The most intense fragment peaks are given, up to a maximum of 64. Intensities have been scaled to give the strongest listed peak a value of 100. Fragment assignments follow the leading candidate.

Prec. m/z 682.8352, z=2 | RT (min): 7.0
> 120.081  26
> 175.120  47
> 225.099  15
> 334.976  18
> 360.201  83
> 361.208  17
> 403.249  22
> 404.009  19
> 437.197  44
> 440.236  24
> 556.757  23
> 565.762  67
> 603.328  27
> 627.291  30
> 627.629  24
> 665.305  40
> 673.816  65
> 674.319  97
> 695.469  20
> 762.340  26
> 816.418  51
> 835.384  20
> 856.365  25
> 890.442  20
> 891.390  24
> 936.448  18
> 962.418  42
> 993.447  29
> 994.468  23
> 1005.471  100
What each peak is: 175.120 -> y1 | 360.201 -> y3 | 762.340 -> y7 | 891.390 -> y8 | 962.418 -> y9 | 403.249 -> b3 | 603.328 -> b5 | 890.442 -> b8 | 1005.471 -> b9 | 437.197 -> y8-H2O++ | 674.319 -> precursor-NH3++ | 120.081 -> imm(F)
Match: VFRAETGEDANR, almost certain, 99%
PTMs: none; Calculated mass: 1363.6480 Da; Mass error: +5.7 ppm; Explained intensity: 51%; Cleavages seen: 6 of 11

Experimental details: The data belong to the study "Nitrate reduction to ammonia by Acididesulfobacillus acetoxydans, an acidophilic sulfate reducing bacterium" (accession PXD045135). The sample is from Acididesulfobacillus acetoxydans. Experimental condition: strain: DSM 29876; material: cells; medium: anoxic basal medium with glycerol and yeast extract; time: mid-exponential phase; treatment: nitrate as electron acceptor (20 mM nitrate). The protease here was trypsin. The fragmentation method was HCD, and the measurements were made on Orbitrap Exploris 480.